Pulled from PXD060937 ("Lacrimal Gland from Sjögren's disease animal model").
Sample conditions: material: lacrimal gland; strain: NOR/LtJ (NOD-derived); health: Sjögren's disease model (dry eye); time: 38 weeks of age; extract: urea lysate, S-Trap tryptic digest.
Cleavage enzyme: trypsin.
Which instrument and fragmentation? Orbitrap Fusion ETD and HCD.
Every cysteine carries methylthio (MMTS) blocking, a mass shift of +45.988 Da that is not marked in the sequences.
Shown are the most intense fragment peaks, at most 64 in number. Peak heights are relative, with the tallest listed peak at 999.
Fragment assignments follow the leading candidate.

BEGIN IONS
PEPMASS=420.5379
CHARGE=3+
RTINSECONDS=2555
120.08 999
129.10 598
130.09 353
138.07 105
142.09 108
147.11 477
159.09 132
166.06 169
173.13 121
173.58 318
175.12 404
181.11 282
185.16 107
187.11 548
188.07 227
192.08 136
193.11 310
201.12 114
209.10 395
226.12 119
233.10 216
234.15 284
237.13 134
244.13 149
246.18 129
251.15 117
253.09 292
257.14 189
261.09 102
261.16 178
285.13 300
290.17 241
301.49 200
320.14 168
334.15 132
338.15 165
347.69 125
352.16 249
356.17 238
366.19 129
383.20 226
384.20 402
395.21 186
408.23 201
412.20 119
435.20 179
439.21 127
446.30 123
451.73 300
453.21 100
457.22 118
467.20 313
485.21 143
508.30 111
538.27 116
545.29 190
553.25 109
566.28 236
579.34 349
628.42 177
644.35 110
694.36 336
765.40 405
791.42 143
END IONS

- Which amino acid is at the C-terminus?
  Lysine, written K.

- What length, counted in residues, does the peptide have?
  10 residues long.

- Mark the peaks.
  y1 +K (147.11), y2 +N (261.16), y3 +F (408.23), y4 +H (545.29), y5 +V (644.35), y6 +F (791.42), b2 +ME (261.09), y1-H2O (129.10), y1-NH3 (130.09), y2-NH3 (244.13), a2 (233.10), int(EAH-H2O) (320.14), int(EAH) (338.15), int(AHF) (356.17), int(HFV) (384.20), int(EAHF) (485.21), immonium F (120.08)

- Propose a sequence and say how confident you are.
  {"MEAHFVHFNK": "99%"}

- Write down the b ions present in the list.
  b2.

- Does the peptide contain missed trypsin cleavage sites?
  None.

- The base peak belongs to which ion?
  Peak m/z 120.08 -> immonium F: the immonium ion of phenylalanine.

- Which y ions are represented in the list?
  y1, y2, y3, y4, y5 and y6.